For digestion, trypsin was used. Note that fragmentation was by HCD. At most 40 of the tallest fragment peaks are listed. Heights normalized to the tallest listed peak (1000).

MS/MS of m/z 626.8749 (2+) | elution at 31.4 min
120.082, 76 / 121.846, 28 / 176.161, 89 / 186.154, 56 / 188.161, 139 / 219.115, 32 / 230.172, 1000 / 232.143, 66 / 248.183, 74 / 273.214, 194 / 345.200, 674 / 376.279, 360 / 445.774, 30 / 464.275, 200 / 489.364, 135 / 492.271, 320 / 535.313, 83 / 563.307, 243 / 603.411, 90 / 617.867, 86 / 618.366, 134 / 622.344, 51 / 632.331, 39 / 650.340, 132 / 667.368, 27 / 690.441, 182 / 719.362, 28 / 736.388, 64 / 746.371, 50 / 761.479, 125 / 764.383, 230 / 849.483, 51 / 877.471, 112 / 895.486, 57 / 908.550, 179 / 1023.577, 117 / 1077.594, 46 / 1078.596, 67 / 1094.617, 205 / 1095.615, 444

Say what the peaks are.
376.279 y1 +K[+229.1629]
489.364 y2 +L
603.411 y3 +N
690.441 y4 +S
761.479 y5 +A
908.550 y6 +F
345.200 b1 +[+229.1629]-D
492.271 b2 +F
563.307 b3 +A
650.340 b4 +S
764.383 b5 +N
877.471 b6 +L
445.774 y6-H2O++
632.331 b4-H2O
746.371 b5-H2O
464.275 a2
535.313 a3
622.344 a4
736.388 a5
617.867 precursor-H2O++
618.366 precursor-NH3++
219.115 int FA
120.082 immonium F
230.172 whole tag

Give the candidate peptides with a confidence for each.
[+229.1629]-DFASNLK[+229.1629] - near certain

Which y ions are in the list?
y1, y2, y3, y4, y5 and y6.

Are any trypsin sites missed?
None were missed.

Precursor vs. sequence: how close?
The computed m/z is 626.8687; the error is therefore +9.9 ppm.